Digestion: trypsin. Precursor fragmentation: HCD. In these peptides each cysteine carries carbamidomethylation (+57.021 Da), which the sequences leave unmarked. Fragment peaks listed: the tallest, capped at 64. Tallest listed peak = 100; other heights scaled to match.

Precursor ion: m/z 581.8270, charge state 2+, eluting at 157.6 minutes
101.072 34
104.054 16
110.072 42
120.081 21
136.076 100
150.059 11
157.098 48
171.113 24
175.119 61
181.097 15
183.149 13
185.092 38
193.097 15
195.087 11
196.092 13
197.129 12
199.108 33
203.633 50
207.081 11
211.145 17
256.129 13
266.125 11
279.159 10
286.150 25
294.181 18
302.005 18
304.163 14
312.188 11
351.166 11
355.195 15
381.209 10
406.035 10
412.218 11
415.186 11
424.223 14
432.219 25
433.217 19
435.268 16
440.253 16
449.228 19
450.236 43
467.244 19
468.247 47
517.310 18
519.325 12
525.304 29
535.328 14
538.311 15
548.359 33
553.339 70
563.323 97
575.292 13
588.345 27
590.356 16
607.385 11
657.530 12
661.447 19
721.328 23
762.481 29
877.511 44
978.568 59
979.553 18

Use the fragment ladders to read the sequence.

The precursor ion at m/z 581.8270 carries charge 2+, so its neutral mass is 1161.639 Da.

The y-ion series, read from the C-terminus, with a start of 19.018 (water plus a proton):
y1 175.119: +156.101 = R
y3 435.268: +260.149 = maybe F + L/I; order not shown
y4 548.359: +113.091 = L/I
y5 661.447: +113.088 = L/I
y6 762.481: +101.034 = T
y7 877.511: +115.030 = D
y8 978.568: +101.057 = T
What remains between the final y ion and the whole peptide (MH+)? 184.08 = maybe P + S; order not shown

The steps fix [gap 184.08]TDTLL[gap 260.149]R, where a mass stands for residues that they leave open. I and L are not distinguished.

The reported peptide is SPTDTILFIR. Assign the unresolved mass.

Gap 184.08 -> SP (184.085)
Gap 260.149 -> FI (260.152)
Calculated mass 1161.639 Da; observed 1161.639 Da.

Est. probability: 99%
Ions assigned: y1 (175.119) | y3 (435.268) | y4 (548.359) | y5 (661.447) | y6 (762.481) | y7 (877.511) | y8 (978.568) | y9^2+ (538.311) | b2 (185.092) | a2 (157.098) | F immonium (120.081)